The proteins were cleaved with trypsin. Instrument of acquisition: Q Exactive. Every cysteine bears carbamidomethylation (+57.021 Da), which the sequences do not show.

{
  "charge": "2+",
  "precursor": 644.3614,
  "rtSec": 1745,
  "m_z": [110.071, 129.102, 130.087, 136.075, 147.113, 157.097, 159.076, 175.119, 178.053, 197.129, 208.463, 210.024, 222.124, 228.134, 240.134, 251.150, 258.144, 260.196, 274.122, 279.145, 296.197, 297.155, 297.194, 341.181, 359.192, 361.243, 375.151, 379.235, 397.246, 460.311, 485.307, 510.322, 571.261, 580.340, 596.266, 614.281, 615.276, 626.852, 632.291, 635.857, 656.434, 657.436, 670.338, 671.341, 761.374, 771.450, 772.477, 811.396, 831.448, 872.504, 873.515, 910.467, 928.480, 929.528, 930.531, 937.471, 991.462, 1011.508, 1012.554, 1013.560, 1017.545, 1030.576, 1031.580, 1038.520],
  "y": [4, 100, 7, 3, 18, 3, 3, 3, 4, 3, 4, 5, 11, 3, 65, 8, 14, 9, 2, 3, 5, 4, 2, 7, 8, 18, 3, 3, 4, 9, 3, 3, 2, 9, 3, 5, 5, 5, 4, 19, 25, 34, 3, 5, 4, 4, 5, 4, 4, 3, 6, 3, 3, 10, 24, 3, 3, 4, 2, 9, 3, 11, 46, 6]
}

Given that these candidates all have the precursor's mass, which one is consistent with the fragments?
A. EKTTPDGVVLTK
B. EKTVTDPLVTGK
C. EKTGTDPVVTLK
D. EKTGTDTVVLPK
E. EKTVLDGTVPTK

The peptide is EKTGTDPVVTLK (C). Matched b and y ions stand at 7 for A, 5 for B, 11 for C, 9 for D and 5 for E.

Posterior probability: 99%
Labelled peaks: 129.102 = y1-H2O+, 130.087 = y1-NH3+, 147.113 = y1+, 159.076 = int TG, 197.129 = int PV, 240.134 = b2-H2O+, 258.144 = b2+, 260.196 = y2+, 296.197 = int PVV, 341.181 = b3-H2O+, 359.192 = b3+, 361.243 = y3+, 375.151 = int TGTD, 397.246 = int PVVT, 460.311 = y4+, 614.281 = b6-H2O+, 632.291 = b6+, 656.434 = y6+, 872.504 = y8+, 929.528 = y9+, 1030.576 = y10+